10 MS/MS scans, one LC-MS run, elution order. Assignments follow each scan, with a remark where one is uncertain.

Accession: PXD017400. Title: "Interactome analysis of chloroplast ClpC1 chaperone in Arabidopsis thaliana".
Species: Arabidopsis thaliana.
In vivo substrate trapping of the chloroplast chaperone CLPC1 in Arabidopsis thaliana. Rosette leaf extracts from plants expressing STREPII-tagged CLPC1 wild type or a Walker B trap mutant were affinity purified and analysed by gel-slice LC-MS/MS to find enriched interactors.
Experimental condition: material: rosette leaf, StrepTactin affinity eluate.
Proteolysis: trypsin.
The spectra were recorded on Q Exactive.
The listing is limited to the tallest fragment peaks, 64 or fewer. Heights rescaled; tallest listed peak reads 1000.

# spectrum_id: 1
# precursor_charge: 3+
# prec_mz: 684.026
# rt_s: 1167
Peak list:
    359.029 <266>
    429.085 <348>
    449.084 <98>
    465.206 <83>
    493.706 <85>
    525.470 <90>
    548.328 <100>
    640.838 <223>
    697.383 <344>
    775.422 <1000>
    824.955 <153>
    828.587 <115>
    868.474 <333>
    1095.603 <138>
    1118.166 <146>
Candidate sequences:
#1 EGQSVGVIADGIDKN(+0.98)GKPHK (confidence 0.65)
#2 anything else (confidence 0.35)
Peaks accounted for:
640.84,y(12)(2+)
697.38,y(13)(2+)
775.42,y(15)(2+)
824.96,y(16)(2+)
868.47,y(17)(2+)

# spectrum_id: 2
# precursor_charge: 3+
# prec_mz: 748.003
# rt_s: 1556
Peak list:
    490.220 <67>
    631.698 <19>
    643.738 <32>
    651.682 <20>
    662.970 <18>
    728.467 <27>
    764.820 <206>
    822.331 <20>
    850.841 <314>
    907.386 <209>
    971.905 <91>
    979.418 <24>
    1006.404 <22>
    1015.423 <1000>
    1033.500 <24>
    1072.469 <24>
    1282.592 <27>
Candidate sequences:
#1 VISELGDSAFEDQC(+57.02)GR(+14.02)C(+57.02)ER (confidence 0.25)
#2 VISELGDSAFEDQC(+57.02)GRC(+57.02)E(+14.02)R (confidence 0.10)
#3 anything else (confidence 0.65)
Peaks accounted for (best match):
490.22,y(7)(2+)
764.82,y(12)(2+)
822.33,y(13)(2+)
850.84,y(14)(2+)
907.39,y(15)(2+)
971.91,y(16)(2+)
979.42,y(7)
1015.42,y(17)(2+)

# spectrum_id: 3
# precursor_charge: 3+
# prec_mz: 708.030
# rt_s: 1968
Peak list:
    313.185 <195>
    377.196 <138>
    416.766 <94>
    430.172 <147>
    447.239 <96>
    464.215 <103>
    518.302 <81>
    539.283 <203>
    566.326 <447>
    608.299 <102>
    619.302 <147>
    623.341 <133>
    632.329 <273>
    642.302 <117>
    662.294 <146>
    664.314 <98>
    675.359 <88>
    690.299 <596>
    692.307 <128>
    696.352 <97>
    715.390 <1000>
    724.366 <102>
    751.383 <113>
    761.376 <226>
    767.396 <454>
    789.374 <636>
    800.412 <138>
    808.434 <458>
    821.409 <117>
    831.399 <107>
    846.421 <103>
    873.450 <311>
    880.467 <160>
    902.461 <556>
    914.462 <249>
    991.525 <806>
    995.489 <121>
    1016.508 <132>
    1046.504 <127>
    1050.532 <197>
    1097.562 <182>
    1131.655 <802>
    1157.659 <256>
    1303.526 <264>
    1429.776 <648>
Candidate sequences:
#1 YVNEWPSNPPSFKEIVSK selected as M+1 (confidence 0.60)
#2 anything else (confidence 0.40)
Peaks accounted for:
430.17,internal-NEW
518.30,internal-FKEI
566.33,y(10)(2+)
664.31,a(5)
692.31,b(5)
715.39,y(13)(2+)
808.43,y(14)(2+)
1131.66,y(10)
1429.78,y(13)

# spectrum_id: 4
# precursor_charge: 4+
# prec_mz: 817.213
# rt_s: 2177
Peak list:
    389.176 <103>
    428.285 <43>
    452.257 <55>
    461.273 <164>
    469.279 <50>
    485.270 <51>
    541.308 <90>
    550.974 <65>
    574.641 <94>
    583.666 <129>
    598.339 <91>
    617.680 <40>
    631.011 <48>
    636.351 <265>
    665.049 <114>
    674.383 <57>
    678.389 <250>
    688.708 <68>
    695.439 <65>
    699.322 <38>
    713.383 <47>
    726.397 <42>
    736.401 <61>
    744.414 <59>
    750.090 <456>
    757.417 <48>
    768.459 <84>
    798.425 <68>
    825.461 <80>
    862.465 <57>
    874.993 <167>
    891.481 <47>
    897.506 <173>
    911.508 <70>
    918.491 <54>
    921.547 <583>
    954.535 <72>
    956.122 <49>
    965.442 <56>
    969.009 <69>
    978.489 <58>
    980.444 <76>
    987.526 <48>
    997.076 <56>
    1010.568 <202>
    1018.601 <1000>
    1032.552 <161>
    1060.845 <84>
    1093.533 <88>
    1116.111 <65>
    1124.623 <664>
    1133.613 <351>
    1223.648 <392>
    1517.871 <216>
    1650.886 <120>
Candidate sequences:
#1 ALKN(+0.98)GIAVEKPIYNHVTGLLDPPELIQPPK (confidence 0.80)
#2 anything else (confidence 0.20)
Peaks accounted for:
452.26,y(4)-NH3
461.27,y(8)(2+)
469.28,y(4)
485.27,b(5)
583.67,b(16)(3+)
636.35,b(18)(3+)
678.39,internal-PPELIQ
695.44,y(6)
750.09,b(21)(3+)
768.46,b(8)
825.46,b(15)(2+)
874.99,b(16)(2+)
897.51,b(9)
921.55,y(8)
1010.57,b(19)(2+)
1018.60,y(9)
1116.11,b(21)-NH3(2+)
1124.62,b(21)(2+)
1133.61,y(10)
1517.87,y(14)

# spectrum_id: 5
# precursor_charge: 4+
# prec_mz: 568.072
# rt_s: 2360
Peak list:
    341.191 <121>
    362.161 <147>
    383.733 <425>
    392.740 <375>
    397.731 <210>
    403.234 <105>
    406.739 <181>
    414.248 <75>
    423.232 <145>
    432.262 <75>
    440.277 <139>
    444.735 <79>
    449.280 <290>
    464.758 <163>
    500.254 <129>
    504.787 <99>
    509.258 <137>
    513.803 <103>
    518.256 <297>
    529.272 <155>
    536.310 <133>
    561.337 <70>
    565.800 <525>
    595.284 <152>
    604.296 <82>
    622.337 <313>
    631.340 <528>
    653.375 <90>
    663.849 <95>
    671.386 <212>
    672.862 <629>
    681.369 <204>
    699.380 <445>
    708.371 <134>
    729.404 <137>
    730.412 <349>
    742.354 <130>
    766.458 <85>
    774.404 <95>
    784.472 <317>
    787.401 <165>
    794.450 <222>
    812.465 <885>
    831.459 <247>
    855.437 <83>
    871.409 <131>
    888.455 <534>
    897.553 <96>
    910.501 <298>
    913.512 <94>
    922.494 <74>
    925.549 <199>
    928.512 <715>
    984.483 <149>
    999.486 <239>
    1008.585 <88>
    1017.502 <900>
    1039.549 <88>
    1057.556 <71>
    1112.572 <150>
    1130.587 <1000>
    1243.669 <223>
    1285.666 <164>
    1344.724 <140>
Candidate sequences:
#1 EKRN(+0.98)GLLITLLETNHLFEK (confidence 0.95)
Peaks accounted for:
341.19,b(6)-H2O(2+)
397.73,b(7)-H2O(2+)
406.74,b(7)(2+)
414.25,b(3)
444.74,y(7)(2+)
464.76,y(16)(4+)
500.25,y(8)-H2O(2+)
504.79,b(9)-H2O(2+)
509.26,y(8)(2+)
513.80,b(9)(2+)
529.27,b(4)
536.31,y(4)
561.34,b(10)-H2O(2+)
565.80,y(9)(2+)
622.34,y(10)(2+)
663.85,y(11)-H2O(2+)
671.39,y(17)(3+)
672.86,y(11)(2+)
681.37,b(6)-H2O
699.38,b(6)
729.40,y(12)(2+)
784.47,a(7)
787.40,y(6)
794.45,b(7)-H2O
812.47,b(7)
888.46,y(7)
897.55,a(8)
925.55,b(8)
928.51,y(16)(2+)
999.49,y(8)-H2O
1008.59,b(9)-H2O
1017.50,y(8)
1112.57,y(9)-H2O
1130.59,y(9)
1243.67,y(10)
1344.72,y(11)

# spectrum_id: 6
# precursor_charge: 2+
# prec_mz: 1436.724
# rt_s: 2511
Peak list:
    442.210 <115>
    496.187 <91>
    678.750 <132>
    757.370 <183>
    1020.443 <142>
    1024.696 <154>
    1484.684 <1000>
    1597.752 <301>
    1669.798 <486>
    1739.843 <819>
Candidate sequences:
#1 VQLAETYLSQAALGDANADAIGRGTFYG (confidence 0.60)
#2 anything else (confidence 0.40)
Peaks accounted for:
757.37,y(7)
1484.68,y(15)
1597.75,y(16)
1739.84,y(18)

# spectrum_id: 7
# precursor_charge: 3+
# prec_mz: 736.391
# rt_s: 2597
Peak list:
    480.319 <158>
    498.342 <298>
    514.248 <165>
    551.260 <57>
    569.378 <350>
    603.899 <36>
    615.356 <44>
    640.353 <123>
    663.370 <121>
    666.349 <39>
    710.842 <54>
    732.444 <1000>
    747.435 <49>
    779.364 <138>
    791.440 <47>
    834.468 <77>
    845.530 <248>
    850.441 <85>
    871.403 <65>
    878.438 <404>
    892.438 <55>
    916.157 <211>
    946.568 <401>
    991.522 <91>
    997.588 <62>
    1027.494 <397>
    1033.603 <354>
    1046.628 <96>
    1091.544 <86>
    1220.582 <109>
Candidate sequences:
#1 (+57.02)-VPIIC(+57.02)TGNDFSTLYAPLIR (confidence 0.65)
#2 anything else (confidence 0.35)
Peaks accounted for:
480.32,b(4)
498.34,y(4)
569.38,y(5)
640.35,b(5)
732.44,y(6)
845.53,y(7)
946.57,y(8)
1027.49,b(9)
1033.60,y(9)

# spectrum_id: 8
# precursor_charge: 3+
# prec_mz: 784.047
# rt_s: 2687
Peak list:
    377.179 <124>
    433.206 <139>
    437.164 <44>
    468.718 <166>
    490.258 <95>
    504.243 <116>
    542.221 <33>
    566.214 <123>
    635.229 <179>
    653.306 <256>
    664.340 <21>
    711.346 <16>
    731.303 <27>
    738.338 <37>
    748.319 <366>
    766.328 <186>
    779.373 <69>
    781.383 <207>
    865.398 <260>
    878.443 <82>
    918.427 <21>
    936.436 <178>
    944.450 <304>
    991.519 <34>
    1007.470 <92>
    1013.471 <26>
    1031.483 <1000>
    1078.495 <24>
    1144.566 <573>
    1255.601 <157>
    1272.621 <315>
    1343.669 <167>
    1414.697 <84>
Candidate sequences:
#1 (+57.02)-YTDESLVAAAQLSYQYISDR (confidence 0.50)
#2 YTD(+57.02)ESLVAAAQLSYQYISDR (confidence 0.20)
#3 anything else (confidence 0.30)
Peaks accounted for (best match):
377.18,y(3)
437.16,b(3)
490.26,y(4)
566.21,b(4)
635.23,b(5)-H2O
748.32,b(6)-H2O
766.33,b(6)
781.38,y(6)
865.40,b(7)
918.43,b(8)-H2O
936.44,b(8)
944.45,y(7)
1007.47,b(9)
1013.47,y(8)-H2O
1031.48,y(8)
1078.50,b(10)
1144.57,y(9)
1255.60,y(10)-NH3
1272.62,y(10)
1343.67,y(11)
1414.70,y(12)

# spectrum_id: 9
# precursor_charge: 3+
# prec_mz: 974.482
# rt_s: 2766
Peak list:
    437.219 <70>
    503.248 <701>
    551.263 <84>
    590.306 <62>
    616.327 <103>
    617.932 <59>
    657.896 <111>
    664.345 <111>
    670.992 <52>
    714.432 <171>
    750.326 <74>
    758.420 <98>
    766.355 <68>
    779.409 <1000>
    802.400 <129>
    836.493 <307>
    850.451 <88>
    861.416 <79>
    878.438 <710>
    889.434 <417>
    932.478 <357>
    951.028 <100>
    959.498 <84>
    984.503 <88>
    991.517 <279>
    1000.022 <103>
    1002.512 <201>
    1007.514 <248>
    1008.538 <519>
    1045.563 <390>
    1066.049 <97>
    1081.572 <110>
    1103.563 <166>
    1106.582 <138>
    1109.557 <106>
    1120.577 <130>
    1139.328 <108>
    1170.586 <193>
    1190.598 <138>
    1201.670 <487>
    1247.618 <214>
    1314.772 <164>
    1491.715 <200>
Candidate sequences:
#1 EGVKYFSPVYLFDEGSTISWIPC(+57.02)GR(+14.02) (confidence 0.40)
#2 anything else (confidence 0.60)
Peaks accounted for:
503.25,y(4)
616.33,y(5)
802.40,y(6)
889.43,y(7)
984.50,y(8)-H2O
1002.51,y(8)
1007.51,b(9)
1103.56,y(9)
1170.59,b(10)
1190.60,y(10)
1247.62,y(11)
1491.72,y(13)

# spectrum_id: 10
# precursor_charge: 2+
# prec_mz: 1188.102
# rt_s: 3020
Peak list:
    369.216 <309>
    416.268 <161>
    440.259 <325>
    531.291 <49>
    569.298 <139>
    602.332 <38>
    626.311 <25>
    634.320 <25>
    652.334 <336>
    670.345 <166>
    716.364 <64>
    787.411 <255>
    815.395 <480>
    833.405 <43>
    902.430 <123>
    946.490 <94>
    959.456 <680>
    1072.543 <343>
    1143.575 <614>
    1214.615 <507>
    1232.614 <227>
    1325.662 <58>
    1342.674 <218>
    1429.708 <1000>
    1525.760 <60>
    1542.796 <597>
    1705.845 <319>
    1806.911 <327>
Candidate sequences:
#1 (+27.99)-VQLAETYLSQAALGDANADAIGR (confidence 0.90)
Peaks accounted for:
369.22,b(3)
416.27,y(4)
440.26,b(4)
531.29,y(5)
569.30,b(5)
602.33,y(6)
652.33,b(6)-H2O
670.35,b(6)
716.36,y(7)
787.41,y(8)
815.40,b(7)-H2O
833.41,b(7)
902.43,y(9)
946.49,b(8)
959.46,y(10)
1072.54,y(11)
1143.58,y(12)
1214.62,y(13)
1232.61,b(11)
1325.66,y(14)-NH3
1342.67,y(14)
1429.71,y(15)
1525.76,y(16)-NH3
1542.80,y(16)
1705.85,y(17)
1806.91,y(18)